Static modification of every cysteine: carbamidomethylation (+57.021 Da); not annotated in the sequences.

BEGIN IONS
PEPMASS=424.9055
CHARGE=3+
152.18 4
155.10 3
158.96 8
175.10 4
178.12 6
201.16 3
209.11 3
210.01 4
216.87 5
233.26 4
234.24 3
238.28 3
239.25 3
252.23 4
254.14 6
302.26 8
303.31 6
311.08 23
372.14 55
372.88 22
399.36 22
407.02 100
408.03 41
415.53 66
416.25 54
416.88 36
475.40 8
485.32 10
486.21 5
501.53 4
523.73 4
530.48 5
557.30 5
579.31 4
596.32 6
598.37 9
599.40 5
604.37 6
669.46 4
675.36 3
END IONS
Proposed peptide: RAQELAEATRK
Posterior probability: 90%
Also possible: -
PTMs: none; Theoretical neutral mass: 1271.6946 Da; Precursor error: +0.1 ppm; Intensity explained: 11%; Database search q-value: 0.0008; From protein: Eukaryotic translation initiation factor 3 subunit A (RPG1, P38249); Protein positions: 846-856; Precursor neutral mass: 1271.695 Da
Peak assignments: 152.18 (y_2(2+)), 372.88 (y_10(3+)), 475.40 (y_4), 485.32 (b_4), 598.37 (b_5), 604.37 (y_5), 669.46 (b_6), 675.36 (y_6)

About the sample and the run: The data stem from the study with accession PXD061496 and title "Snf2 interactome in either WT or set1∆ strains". The sample analysed here came from Saccharomyces cerevisiae. Conditions of this sample: material: Snf2-GFP affinity purification; extract: GFP nanobody pull-down, in-gel trypsin digest. Protease used: trypsin. Acquired on Orbitrap Fusion. MS2 resolution: low (0.5 m/z tolerance).